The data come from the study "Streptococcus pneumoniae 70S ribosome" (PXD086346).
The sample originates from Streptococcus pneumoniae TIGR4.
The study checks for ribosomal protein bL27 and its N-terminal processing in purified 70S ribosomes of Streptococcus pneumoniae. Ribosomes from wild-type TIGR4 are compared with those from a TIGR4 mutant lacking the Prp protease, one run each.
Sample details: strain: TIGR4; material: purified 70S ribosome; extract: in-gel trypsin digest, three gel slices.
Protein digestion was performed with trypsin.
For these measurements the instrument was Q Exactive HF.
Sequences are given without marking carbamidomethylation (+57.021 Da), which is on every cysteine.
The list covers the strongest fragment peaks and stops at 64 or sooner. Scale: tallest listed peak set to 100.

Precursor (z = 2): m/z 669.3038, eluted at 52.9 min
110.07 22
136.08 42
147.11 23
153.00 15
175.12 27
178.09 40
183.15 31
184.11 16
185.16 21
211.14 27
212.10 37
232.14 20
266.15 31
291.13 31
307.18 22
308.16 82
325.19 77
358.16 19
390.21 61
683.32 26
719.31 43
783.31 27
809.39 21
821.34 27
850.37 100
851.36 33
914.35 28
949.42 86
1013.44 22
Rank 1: NPIVMM[Oxidation]MDSGAR 0.55; alternatively NPIVMMM[Oxidation]DSGAR 0.40
The peaks do not settle the modification site.
Assignments (best match): 175.12 y1; 390.21 y4; 783.31 y7; 914.35 y8; 212.10 b2; 325.19 b3; 719.31 y7-CH4SO; 949.42 y9-CH4SO; 307.18 b3-H2O; 308.16 b3-NH3